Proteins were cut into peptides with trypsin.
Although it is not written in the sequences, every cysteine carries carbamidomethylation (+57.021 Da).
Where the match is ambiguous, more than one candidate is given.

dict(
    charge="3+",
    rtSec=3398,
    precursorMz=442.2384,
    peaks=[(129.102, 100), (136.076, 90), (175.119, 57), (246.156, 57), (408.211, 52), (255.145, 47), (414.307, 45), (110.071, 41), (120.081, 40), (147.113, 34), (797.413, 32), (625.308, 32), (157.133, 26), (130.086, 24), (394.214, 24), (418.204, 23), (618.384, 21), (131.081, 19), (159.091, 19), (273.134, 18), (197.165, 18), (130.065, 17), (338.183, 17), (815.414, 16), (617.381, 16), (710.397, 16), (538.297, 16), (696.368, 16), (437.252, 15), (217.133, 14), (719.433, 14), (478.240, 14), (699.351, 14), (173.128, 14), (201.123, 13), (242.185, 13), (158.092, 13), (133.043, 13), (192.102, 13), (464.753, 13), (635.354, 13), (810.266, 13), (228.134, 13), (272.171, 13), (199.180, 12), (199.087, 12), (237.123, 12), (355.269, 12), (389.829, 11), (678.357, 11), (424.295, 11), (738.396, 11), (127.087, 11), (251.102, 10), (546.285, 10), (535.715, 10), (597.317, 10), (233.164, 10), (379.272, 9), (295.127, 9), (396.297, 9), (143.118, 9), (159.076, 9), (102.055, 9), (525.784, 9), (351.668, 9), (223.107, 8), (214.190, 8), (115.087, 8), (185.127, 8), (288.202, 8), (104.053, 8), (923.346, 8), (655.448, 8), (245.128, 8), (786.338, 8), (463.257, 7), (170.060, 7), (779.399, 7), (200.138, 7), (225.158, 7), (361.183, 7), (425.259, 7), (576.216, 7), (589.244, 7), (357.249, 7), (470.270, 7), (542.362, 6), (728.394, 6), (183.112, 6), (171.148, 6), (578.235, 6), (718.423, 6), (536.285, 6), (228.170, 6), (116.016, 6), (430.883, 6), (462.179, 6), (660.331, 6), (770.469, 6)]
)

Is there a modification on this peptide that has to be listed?
No, none.

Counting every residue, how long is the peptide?
Number of residues: 11.

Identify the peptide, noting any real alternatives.
NWVKTGTTVYR (confidence 0.99)

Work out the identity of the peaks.
* 175.119 = y1 +R
* 338.183 = y2 +Y
* 437.252 = y3 +V
* 538.297 = y4 +T
* 696.368 = y6 +GT
* 797.413 = y7 +T
* 463.257 = y8 2+ +K
* 394.214 = b7 2+
* 158.092 = y1-NH3
* 678.357 = y6-H2O
* 779.399 = y7-H2O
* 597.317 = y10-NH3 2+
* 273.134 = a2
* 136.076 = immonium Y
* 159.091 = immonium W
Probable co-eluting peptide: LIHEGGAHIYVCGDAR (4+), giving y2 246.156, y3 361.183, y4 418.204, y5 578.235, b8 815.414